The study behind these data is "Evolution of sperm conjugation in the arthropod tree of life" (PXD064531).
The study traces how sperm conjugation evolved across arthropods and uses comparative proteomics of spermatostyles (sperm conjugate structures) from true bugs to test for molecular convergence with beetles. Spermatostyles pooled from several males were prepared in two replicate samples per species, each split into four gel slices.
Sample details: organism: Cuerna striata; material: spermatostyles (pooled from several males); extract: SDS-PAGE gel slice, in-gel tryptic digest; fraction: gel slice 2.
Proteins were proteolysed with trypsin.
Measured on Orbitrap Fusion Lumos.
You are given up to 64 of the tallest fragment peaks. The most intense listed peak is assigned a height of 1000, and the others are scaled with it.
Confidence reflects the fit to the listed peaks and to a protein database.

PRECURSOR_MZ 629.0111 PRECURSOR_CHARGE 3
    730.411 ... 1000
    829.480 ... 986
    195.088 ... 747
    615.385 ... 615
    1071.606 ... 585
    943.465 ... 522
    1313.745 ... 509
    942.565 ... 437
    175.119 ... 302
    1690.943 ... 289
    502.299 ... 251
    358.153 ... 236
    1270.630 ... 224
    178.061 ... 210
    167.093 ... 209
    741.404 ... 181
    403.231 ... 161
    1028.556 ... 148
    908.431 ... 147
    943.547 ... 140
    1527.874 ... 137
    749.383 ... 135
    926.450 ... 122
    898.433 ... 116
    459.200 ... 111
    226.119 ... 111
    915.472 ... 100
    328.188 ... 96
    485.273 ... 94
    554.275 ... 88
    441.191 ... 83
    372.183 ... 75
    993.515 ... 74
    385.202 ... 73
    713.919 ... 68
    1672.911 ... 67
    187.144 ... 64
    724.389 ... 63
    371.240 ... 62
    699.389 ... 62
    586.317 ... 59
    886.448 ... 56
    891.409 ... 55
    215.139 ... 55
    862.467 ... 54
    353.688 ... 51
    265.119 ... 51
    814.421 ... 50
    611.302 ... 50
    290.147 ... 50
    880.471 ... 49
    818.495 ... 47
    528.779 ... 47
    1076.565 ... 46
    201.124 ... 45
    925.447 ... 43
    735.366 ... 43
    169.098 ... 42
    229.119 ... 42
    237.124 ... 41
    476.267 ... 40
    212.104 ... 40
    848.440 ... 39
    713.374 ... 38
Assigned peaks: a2 at 167.093; y1 at 175.119; int TI-28 at 187.144; b2 at 195.088; int DL-28 at 201.124; int TI at 215.139; int DL at 229.119; int YT-28 at 237.124; int YT at 265.119; y2 at 290.147; int IVD at 328.188; b3 at 358.153; y3 at 403.231; b4-18 at 441.191; b4 at 459.200; y4-17 at 485.273; y4 at 502.299; b9^2 at 528.779; b5-18 at 554.275; y5 at 615.385; y12^2 at 713.919; y6 at 730.411; b7 at 814.421; y7 at 829.480; a8 at 915.472; b8-18 at 925.447; y8 at 942.565; b8 at 943.465; y9 at 1071.606; y11 at 1313.745; y13 at 1527.874; y14 at 1690.943
Proposed peptides:
* GHYTIGK[Carbamidomethyl]EIVDLVLDR | 35%
* GHYTIGK[Carbamidomethyl]EIVDIVLDR | 35%
* none of these | 30%